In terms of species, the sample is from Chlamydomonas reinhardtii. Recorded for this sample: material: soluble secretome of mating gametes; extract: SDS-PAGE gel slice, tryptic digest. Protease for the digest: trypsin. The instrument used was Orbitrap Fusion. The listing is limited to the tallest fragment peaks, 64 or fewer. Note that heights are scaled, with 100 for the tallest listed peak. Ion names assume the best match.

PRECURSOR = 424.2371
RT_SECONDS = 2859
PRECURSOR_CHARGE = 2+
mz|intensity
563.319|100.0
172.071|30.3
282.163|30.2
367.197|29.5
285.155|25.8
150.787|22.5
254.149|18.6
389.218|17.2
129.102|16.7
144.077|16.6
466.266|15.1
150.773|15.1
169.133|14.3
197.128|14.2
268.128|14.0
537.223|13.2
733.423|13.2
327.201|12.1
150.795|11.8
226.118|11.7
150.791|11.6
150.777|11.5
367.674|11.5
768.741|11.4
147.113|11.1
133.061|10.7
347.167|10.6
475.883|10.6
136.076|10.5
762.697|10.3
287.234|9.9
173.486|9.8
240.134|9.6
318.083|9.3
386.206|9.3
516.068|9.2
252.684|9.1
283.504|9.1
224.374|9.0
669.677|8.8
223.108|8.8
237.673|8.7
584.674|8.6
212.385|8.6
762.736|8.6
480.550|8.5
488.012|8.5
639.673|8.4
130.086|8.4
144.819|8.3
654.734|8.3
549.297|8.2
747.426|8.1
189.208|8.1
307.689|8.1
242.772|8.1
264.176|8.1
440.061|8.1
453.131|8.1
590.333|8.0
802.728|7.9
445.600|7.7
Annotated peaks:
y1+ 147.113
y3+ 367.197
y4+ 466.266
y5+ 563.319
y5++ 282.163
y7+ 733.423
b2+ 172.071
b3+ 285.155
y1-H2O+ 129.102
y1-NH3+ 130.086
b3-NH3+ 268.128
a2+ 144.077
internal-PVG 254.149
imm(Y) 136.076
First choice: NGLPVGYK, secure
Formula: C39H62N10O11
Explained intensity: 41%
Bonds covered: 6 of 7
Protein match: Peptidyl-prolyl cis-trans isomerase (CHLRE_12g533800v5, A8IVQ7)
Measured neutral mass: 846.460 Da